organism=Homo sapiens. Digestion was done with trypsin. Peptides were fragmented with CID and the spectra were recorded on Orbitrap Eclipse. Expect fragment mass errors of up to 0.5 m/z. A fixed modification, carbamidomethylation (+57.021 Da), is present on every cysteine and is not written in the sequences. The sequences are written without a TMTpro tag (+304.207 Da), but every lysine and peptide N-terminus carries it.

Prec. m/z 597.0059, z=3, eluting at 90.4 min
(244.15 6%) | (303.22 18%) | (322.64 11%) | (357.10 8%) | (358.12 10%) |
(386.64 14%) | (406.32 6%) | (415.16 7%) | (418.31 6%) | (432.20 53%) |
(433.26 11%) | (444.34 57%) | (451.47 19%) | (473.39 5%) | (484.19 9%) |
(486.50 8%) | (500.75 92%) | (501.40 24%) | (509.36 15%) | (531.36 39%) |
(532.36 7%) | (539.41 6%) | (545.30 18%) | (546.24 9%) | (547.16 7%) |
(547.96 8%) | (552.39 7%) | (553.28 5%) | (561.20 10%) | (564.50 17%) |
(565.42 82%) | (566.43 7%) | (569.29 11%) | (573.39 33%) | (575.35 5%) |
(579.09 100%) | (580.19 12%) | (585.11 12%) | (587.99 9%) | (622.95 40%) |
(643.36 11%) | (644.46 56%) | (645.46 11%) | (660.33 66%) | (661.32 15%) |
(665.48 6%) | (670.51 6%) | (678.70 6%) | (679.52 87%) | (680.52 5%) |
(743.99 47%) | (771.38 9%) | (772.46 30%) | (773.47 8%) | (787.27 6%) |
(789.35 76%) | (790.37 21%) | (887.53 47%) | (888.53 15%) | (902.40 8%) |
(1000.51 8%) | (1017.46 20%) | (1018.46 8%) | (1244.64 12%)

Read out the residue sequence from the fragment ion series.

Precursor at m/z 597.0059 and 3+, hence neutral mass 1787.996 Da.

y ions: C-terminus first, starting mass water plus a proton (19.018):
y2 303.22: +284.20 = a gap consistent with F + H, or H + M(+15.99), or Q + R
y3 432.20: +128.98 = E
y4 545.30: +113.10 = L/I
y5 660.33: +115.03 = D
y6 789.35: +129.02 = E
y7 902.40: +113.05 = L/I
y8 1017.46: +115.06 = D
Delta (MH+ - last y): 771.54 = an unread stretch

Beginning at a proton (1.007), read the b ions from the N-terminus:
b1 418.31: +417.30 = L/I with the terminal +304.21
b2 531.36: +113.05 = L/I
b3 644.46: +113.10 = L/I
b4 772.46: +128.00 = Q
b5 887.53: +115.07 = D
b 1244.64: +357.11 = an unread stretch

Sequence with mass gaps: LLLQDLEDLE(284.20 Da). Mass does not tell L from I, so L stands for either.

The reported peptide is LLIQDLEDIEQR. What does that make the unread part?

284.20 Da is QR, whose residues add up to 284.160.
Its calculated mass is 1787.995 Da, and the precursor gives 1787.996.

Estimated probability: 0.99
Peak identities:
* 500.75 = b6++
* 679.52 = b9++
* 565.42 = b7++
* 789.35 = y6
* 660.33 = y5
* 444.34 = b5++
* 644.46 = b3
* 432.20 = y3
* 743.99 = b10++
* 887.53 = b5
* 622.95 = b8++
* 531.36 = b2
* 573.39 = y9++
* 772.46 = b4
* 790.37 = y6 isotope
* 1017.46 = y8
* 545.30 = y4
* 303.22 = y2
* 661.32 = y5 isotope
* 888.53 = b5 isotope
* 509.36 = y8++
* 1244.64 = b8
* 643.36 = y5-NH3
* 645.46 = b3 isotope
* 433.26 = y3 isotope
* 771.38 = y6-H2O
* 546.24 = y4 isotope
* 1000.51 = b6 or y8-NH3
* 773.47 = b4 isotope
* 902.40 = y7
* 1018.46 = y8 isotope
* 532.36 = b2 isotope
* 415.16 = y3-NH3
* 418.31 = b1
* 670.51 = b9-H2O++